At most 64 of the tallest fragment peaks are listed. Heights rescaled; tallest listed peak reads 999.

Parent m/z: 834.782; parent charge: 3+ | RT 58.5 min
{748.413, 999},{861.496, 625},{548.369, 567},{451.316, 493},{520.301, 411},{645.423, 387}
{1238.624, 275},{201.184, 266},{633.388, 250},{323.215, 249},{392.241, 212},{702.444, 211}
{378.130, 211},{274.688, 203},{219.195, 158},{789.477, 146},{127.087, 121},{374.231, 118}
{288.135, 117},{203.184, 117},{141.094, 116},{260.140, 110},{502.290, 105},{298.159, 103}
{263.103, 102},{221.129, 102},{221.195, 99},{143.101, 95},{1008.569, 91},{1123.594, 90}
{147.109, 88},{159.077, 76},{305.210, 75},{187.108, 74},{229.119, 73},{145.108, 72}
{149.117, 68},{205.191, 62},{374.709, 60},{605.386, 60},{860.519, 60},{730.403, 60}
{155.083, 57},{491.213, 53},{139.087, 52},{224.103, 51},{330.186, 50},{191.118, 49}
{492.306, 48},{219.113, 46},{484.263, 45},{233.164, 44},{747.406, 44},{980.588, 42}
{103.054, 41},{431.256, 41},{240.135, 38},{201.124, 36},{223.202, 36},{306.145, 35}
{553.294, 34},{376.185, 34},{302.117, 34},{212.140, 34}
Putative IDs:
1. [+304.2054]-SQLDLFDDVGTFASGPPK[+304.2054]: 99%
Mods: an iTRAQ 8-plex tag on the N-terminus and an iTRAQ 8-plex tag on K18
Molecular formula: C99[13C]14H176N26[15N]2O35
Calculated monoisotopic mass: 2501.3263 Da
Matched intensity: 74%
Bond coverage: 14 of 17
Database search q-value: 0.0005
Fragment annotation:
{748.413, 999} "b4",{861.496, 625} "b5",{548.369, 567} "y2",{451.316, 493} "y1",{520.301, 411} "b2",{645.423, 387} "y3"
{1238.624, 275} "b8",{201.184, 266} "?",{633.388, 250} "b3",{323.215, 249} "y3²⁺",{392.241, 212} "b1",{702.444, 211} "y4"
{378.130, 211} "int FDD",{274.688, 203} "y2²⁺",{219.195, 158} "?",{789.477, 146} "y5",{127.087, 121} "int GP-CO",{374.231, 118} "?"
{288.135, 117} "int GTF-H2O",{203.184, 117} "?",{141.094, 116} "?",{260.140, 110} "?",{502.290, 105} "b2-H2O",{298.159, 103} "?"
{263.103, 102} "int FD",{221.129, 102} "?",{221.195, 99} "?",{143.101, 95} "?",{1008.569, 91} "b6",{1123.594, 90} "b7"
{147.109, 88} "?",{159.077, 76} "int GT",{305.210, 75} "intact tag",{187.108, 74} "?",{229.119, 73} "int LD",{145.108, 72} "?"
{149.117, 68} "?",{205.191, 62} "?",{374.709, 60} "?",{605.386, 60} "a3",{860.519, 60} "y6",{730.403, 60} "b4-H2O"
{155.083, 57} "int GP",{491.213, 53} "int DLFD",{139.087, 52} "?",{224.103, 51} "?",{330.186, 50} "?",{191.118, 49} "int FA-CO"
{492.306, 48} "a2",{219.113, 46} "int FA",{484.263, 45} "?",{233.164, 44} "?",{747.406, 44} "?",{980.588, 42} "?"
{103.054, 41} "?",{431.256, 41} "?",{240.135, 38} "?",{201.124, 36} "int LD-CO",{223.202, 36} "?",{306.145, 35} "int GTF"
{553.294, 34} "?",{376.185, 34} "int DLF",{302.117, 34} "?",{212.140, 34} "?"

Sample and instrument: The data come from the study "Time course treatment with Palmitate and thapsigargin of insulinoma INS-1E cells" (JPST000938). Source organism: Rattus rattus. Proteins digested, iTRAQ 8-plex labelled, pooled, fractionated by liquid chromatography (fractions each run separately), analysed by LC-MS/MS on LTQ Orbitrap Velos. Conditions of this sample: material: INS-1E insulinoma cells; strain: INS-1E. The protease here was trypsin. The instrument was LTQ Orbitrap Velos, and the fragmentation method was HCD.